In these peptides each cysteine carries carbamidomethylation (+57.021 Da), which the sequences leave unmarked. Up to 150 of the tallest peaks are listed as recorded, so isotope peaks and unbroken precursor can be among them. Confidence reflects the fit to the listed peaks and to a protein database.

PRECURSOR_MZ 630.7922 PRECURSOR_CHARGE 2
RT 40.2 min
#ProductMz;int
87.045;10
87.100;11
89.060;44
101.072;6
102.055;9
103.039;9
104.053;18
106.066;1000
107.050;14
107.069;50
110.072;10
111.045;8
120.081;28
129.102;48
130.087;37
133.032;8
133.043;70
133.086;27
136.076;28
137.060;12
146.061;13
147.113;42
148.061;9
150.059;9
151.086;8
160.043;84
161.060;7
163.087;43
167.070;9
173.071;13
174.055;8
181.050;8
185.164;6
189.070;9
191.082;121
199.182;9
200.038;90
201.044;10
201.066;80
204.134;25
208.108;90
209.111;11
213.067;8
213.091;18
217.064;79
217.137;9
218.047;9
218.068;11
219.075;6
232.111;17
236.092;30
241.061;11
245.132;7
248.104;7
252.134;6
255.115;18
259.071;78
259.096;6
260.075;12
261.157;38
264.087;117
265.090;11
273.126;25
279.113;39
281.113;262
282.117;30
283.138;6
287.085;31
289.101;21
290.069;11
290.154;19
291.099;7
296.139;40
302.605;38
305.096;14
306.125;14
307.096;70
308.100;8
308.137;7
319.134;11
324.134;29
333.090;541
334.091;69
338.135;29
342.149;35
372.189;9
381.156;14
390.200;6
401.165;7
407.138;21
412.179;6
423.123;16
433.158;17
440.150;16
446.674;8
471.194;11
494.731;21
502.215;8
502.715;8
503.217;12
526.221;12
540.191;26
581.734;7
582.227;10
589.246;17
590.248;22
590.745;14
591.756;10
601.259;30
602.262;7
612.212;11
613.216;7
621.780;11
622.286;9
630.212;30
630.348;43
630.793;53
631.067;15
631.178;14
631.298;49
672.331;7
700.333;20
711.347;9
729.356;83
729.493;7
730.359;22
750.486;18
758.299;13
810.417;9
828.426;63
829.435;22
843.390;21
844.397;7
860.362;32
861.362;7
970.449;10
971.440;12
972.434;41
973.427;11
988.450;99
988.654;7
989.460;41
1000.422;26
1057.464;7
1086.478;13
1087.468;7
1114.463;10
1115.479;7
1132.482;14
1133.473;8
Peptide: M[Oxidation]FCVGFLEGGK
Confidence in the match: long shot, 30%
Next best: n/a
Neutral mass: 1259.570 Da
Interpreted peaks: 102.055 imm. E, 104.053 imm. M, 120.081 imm. F, 129.102 y(1)-H2O, 130.087 y(1)-NH3, 133.043 imm. C(cam), 147.113 y(1), 204.134 y(2), 261.157 y(3), 372.189 y(4)-H2O, 390.200 y(4), 621.780 p-H2O++, 622.286 p-H2O++ iso1, 630.793 p++, 631.298 p++ iso1, 758.299 b(6), 972.434 a(8), 1000.422 b(8), 1086.478 a(10), 1114.463 b(10)

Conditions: For digestion, trypsin was used. The measurements used Q Exactive HF as the mass spectrometer and HCD for fragmentation.